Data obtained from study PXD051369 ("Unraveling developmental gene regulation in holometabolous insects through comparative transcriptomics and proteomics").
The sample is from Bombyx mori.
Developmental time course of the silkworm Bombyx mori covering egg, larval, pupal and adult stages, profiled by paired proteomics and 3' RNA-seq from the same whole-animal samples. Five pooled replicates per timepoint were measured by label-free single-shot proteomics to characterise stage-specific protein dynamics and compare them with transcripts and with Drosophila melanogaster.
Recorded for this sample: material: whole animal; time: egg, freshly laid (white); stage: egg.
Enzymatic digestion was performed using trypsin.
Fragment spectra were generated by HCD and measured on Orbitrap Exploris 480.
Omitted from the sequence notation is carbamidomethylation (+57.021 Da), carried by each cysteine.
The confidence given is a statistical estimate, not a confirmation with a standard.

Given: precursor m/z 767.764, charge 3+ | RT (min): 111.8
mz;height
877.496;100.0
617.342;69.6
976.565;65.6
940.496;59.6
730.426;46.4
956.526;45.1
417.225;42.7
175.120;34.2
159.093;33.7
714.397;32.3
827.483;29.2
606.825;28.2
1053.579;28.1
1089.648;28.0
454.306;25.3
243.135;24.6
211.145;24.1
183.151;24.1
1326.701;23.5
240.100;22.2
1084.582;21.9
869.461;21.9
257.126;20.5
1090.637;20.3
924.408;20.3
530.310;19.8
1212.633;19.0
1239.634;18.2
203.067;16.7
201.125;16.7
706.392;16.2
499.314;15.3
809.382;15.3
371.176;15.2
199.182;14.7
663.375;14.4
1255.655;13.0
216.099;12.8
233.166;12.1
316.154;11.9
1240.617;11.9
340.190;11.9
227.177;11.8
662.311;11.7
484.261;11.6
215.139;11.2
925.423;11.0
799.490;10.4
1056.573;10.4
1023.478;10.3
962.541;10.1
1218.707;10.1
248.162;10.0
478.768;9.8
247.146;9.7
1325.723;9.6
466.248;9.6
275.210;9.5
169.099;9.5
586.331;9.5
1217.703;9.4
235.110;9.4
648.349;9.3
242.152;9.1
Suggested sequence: TRQLSQLEQQLVFLSLGNAR - 99%
Modifications: none; Calculated mass: 2300.2601 Da; Explained intensity: 56%; Cleavages seen: 13 of 19; Neutral mass: 2300.270 Da
What each peak is: 175.120 [y1], 201.125 [int(LS)], 215.139 [int(LE-CO)], 216.099 [int(SQ)], 242.152 [int(QL)], 243.135 [int(LE)], 247.146 [int(VF)], 257.126 [int(QQ)], 417.225 [y4], 478.768 [b8²⁺], 530.310 [y5], 586.331 [b5], 606.825 [b10²⁺], 617.342 [y6], 663.375 [b11²⁺], 714.397 [b6], 730.426 [y7], 799.490 [a7], 827.483 [b7], 877.496 [y8], 956.526 [b8], 962.541 [b17-H2O²⁺], 976.565 [y9], 1084.582 [b9], 1089.648 [y10], 1212.633 [b10], 1217.703 [y11], 1218.707 [y11 M+1], 1325.723 [b11]